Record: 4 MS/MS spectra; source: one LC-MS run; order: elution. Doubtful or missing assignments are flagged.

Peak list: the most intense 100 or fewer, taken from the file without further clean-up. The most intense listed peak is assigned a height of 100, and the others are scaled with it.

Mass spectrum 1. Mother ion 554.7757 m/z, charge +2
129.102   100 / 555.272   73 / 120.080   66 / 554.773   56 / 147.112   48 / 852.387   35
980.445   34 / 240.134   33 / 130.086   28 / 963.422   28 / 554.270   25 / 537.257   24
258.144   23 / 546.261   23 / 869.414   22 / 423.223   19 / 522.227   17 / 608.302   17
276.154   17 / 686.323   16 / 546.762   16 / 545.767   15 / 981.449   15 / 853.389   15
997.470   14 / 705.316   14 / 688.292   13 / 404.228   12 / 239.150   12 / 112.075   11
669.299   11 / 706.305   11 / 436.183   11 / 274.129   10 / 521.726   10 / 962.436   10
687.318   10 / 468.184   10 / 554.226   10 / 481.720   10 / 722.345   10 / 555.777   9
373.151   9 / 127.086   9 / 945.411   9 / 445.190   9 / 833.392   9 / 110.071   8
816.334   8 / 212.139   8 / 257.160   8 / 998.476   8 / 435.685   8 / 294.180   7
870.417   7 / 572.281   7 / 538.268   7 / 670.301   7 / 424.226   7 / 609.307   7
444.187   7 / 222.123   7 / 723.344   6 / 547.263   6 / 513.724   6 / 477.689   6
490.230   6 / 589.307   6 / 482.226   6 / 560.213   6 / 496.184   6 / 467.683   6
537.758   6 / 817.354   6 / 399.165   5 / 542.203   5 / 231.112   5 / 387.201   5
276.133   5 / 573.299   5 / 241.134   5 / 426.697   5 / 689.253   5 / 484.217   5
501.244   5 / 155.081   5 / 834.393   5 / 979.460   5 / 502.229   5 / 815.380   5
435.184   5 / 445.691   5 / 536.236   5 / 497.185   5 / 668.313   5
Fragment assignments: 120.080 [imm(F)], 129.102 [y1-H2O], 130.086 [y1-NH3], 147.112 [y1], 239.150 [b2-H2O], 240.134 [b2-NH3], 241.134 [b2-NH3 isotope], 257.160 [b2], 258.144 [y2-H2O], 276.133 [internal QF], 276.154 [y2], 373.151 [internal QFN[-17.0265]], 387.201 [b3-NH3], 404.228 [b3], 423.223 [y3], 424.226 [y3 isotope], 426.697 [y7(2+)], 444.187 [internal QFN[-17.0265]A], 481.720 [b8(2+)], 482.226 [b8(2+) isotope], 484.217 [b4-NH3], 501.244 [b4], 545.767 [precursor-H2O(2+)], 546.261 [precursor-NH3(2+)], 546.762 [precursor-NH3(2+) isotope], 547.263 [precursor-NH3(2+) 2nd isotope], 554.773 [precursor(2+)], 555.272 [precursor(2+) isotope], 555.777 [precursor(2+) 2nd isotope], 572.281 [b5], 608.302 [y5], 609.307 [y5 isotope], 668.313 [b6-H2O], 669.299 [b6-NH3], 670.301 [b6-NH3 isotope], 686.323 [b6], 688.292 [y6-NH3], 705.316 [y6], 815.380 [b7-H2O], 833.392 [b7], 834.393 [b7 isotope], 852.387 [y7], 853.389 [y7 isotope], 945.411 [b8-NH3], 962.436 [b8], 963.422 [y8-NH3], 980.445 [y8], 981.449 [y8 isotope]
Candidates, best first:
- KQFN[-17.0265]ANFEK, probability 70%

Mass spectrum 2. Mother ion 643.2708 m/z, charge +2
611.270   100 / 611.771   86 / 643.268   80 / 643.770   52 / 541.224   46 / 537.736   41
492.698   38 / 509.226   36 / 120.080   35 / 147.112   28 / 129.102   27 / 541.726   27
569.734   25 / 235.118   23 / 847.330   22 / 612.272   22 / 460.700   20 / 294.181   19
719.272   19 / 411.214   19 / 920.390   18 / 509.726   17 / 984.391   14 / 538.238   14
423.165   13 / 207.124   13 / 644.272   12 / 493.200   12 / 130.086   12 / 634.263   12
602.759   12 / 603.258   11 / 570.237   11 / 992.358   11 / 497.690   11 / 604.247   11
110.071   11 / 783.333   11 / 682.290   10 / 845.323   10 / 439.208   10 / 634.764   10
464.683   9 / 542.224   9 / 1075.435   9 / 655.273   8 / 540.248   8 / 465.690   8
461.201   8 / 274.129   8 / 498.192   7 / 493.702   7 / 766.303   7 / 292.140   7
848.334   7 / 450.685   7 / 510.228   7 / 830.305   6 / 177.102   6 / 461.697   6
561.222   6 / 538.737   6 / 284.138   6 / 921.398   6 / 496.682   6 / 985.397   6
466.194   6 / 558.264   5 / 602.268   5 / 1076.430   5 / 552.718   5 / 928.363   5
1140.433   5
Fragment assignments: 110.071 [imm(H)], 120.080 [imm(F)], 129.102 [y1-H2O], 130.086 [y1-NH3], 147.112 [y1], 177.102 [a2], 207.124 [internal PH-CO], 235.118 [internal PH], 284.138 [b5(2+)], 292.140 [internal GPH], 294.181 [y2], 411.214 [a4], 423.165 [b7(2+)], 439.208 [b4], 460.700 [y7-CH4SO(2+)], 461.201 [y7-CH4SO(2+) isotope], 492.698 [y7(2+)], 493.200 [y7(2+) isotope], 493.702 [y7(2+) 2nd isotope], 496.682 [b8(2+)], 509.226 [y8-CH4SO(2+)], 509.726 [y8-CH4SO(2+) isotope], 510.228 [y8-CH4SO(2+) 2nd isotope], 537.736 [y9-CH4SO(2+)], 538.238 [y9-CH4SO(2+) isotope], 538.737 [y9-CH4SO(2+) 2nd isotope], 540.248 [y4-CH4SO], 541.224 [y8(2+)], 541.726 [y8(2+) isotope], 542.224 [y8(2+) 2nd isotope], 569.734 [y9(2+)], 570.237 [y9(2+) isotope], 604.247 [y4], 611.270 [precursor-CH4SO(2+)], 611.771 [precursor-CH4SO(2+) isotope], 612.272 [precursor-CH4SO(2+) 2nd isotope], 634.263 [precursor-H2O(2+)], 634.764 [precursor-H2O(2+) isotope], 643.268 [precursor(2+)], 643.770 [precursor(2+) isotope], 644.272 [precursor(2+) 2nd isotope], 655.273 [y5-CH4SO], 682.290 [b6], 719.272 [y5], 783.333 [y6-CH4SO], 830.305 [y6-NH3], 845.323 [b7], 847.330 [y6], 848.334 [y6 isotope], 920.390 [y7-CH4SO], 921.398 [y7-CH4SO isotope], 928.363 [b8-CH4SO], 984.391 [y7], 985.397 [y7 isotope], 992.358 [b8]
Candidates, best first:
- FGPHQDM[+31.9898]M[+15.9949]FK, probability 90%
Precursor error: +0.2 ppm; Residues the ladder does not order: none

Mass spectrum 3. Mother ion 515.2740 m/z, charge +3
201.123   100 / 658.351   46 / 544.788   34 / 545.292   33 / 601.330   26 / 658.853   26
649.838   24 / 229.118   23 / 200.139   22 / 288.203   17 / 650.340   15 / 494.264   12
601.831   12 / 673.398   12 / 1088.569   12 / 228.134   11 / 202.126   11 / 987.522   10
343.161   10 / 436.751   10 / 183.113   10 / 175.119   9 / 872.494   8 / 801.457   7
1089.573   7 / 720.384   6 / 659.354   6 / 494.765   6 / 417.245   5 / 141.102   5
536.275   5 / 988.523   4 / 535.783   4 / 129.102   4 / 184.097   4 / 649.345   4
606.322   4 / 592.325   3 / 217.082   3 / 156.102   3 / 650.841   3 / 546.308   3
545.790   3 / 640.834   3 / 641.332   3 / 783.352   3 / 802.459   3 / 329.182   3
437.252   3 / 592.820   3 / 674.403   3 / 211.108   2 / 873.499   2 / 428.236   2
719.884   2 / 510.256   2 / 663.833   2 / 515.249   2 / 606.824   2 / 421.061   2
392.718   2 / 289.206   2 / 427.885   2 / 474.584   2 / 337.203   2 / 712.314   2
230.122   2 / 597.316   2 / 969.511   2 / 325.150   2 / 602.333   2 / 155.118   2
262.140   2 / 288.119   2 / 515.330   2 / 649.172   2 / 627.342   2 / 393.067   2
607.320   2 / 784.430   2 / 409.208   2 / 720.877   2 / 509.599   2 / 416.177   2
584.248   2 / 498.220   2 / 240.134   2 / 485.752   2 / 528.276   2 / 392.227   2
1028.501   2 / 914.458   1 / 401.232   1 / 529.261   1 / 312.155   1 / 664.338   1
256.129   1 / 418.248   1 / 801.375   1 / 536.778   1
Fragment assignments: 175.119 [y1], 200.139 [internal LN-CO], 201.123 [a2], 202.126 [a2 isotope], 211.108 [b2-H2O], 217.082 [internal TD], 228.134 [internal LN], 229.118 [b2], 230.122 [b2 isotope], 288.119 [internal TDA], 288.203 [y2], 289.206 [y2 isotope], 325.150 [b3-H2O], 329.182 [internal NLT], 337.203 [y5(2+)], 343.161 [b3], 392.718 [y6-NH3(2+)], 401.232 [y6(2+)], 416.177 [internal TDAQ], 417.245 [y3], 418.248 [y3 isotope], 428.236 [y7-NH3(2+)], 436.751 [y7(2+)], 437.252 [y7(2+) isotope], 485.752 [y8-NH3(2+)], 494.264 [y8(2+)], 494.765 [y8(2+) isotope], 509.599 [precursor-NH3(3+)], 528.276 [y4-NH3], 535.783 [y9-H2O(2+)], 536.275 [y9-NH3(2+)], 536.778 [y9-NH3(2+) isotope], 544.788 [y9(2+)], 545.292 [y9(2+) isotope], 545.790 [y9(2+) 2nd isotope], 592.325 [y10-H2O(2+)], 601.330 [y10(2+)], 601.831 [y10(2+) isotope], 602.333 [y10(2+) 2nd isotope], 649.345 [y11-H2O(2+)], 649.838 [y11-NH3(2+)], 650.340 [y11-NH3(2+) isotope], 650.841 [y11-NH3(2+) 2nd isotope], 658.351 [y11(2+)], 658.853 [y11(2+) isotope], 659.354 [y11(2+) 2nd isotope], 673.398 [y5], 674.403 [y5 isotope], 784.430 [y6-NH3], 801.457 [y6], 802.459 [y6 isotope], 872.494 [y7], 873.499 [y7 isotope], 969.511 [y8-H2O], 987.522 [y8], 988.523 [y8 isotope], 1088.569 [y9], 1089.573 [y9 isotope]
Candidates, best first:
- DLNLTDAQKQQ[+0.9840]IR, probability 98%
Precursor error: -0.0 ppm; Residues the ladder does not order: D1-L2, K9-Q10

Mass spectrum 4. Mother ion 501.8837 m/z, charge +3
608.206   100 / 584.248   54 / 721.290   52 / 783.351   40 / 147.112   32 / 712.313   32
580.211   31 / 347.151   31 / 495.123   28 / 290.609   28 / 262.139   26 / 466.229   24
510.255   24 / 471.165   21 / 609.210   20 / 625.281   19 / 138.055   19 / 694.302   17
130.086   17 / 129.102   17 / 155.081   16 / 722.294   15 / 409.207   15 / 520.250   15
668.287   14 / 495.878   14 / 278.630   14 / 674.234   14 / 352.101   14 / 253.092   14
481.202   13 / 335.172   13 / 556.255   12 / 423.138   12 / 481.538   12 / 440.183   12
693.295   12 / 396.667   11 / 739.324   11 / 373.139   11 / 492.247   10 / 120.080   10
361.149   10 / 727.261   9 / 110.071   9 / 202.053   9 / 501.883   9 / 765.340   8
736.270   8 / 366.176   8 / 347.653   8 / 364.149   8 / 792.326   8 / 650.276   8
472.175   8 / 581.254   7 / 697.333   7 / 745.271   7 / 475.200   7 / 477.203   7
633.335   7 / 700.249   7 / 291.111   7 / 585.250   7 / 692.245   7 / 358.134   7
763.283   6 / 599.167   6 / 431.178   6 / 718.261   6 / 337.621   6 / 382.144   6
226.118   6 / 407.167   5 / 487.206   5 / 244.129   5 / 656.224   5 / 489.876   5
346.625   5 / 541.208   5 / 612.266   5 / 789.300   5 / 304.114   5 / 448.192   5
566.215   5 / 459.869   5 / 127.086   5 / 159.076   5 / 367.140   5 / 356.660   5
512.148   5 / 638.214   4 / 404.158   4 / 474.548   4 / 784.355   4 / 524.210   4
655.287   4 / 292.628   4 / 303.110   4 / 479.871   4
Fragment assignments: 110.071 [imm(H)], 120.080 [imm(F)], 129.102 [y1-H2O], 130.086 [y1-NH3], 147.112 [y1], 155.081 [b2-CH4SO], 159.076 [internal AS], 244.129 [y2-H2O], 262.139 [y2], 304.114 [internal SDT], 356.660 [y6(2+)], 361.149 [b6(2+)], 364.149 [internal DTF], 396.667 [b7(2+)], 409.207 [y3], 431.178 [b8-H2O(2+)], 440.183 [b8(2+)], 492.247 [y4-H2O], 495.123 [b4], 495.878 [precursor-H2O(3+)], 501.883 [precursor(3+)], 510.255 [y4], 580.211 [a5], 608.206 [b5], 609.210 [b5 isotope], 625.281 [y5], 693.295 [a6], 694.302 [y6-H2O], 712.313 [y6], 721.290 [b6], 722.294 [b6 isotope], 765.340 [y7-H2O], 783.351 [y7], 784.355 [y7 isotope], 792.326 [b7]
Candidates, best first:
- AM[+15.9949]HDIIASDTFDK with an aluminium ion in place of three protons (+23.958 Da) (unlocalised), probability 90%

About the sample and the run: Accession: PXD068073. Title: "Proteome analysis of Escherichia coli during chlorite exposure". Taxonomy: Escherichia coli. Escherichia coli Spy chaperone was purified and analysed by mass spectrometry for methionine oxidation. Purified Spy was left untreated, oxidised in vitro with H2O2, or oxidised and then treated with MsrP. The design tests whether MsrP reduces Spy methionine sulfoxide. Digest: trypsin. The data come from Orbitrap Astral.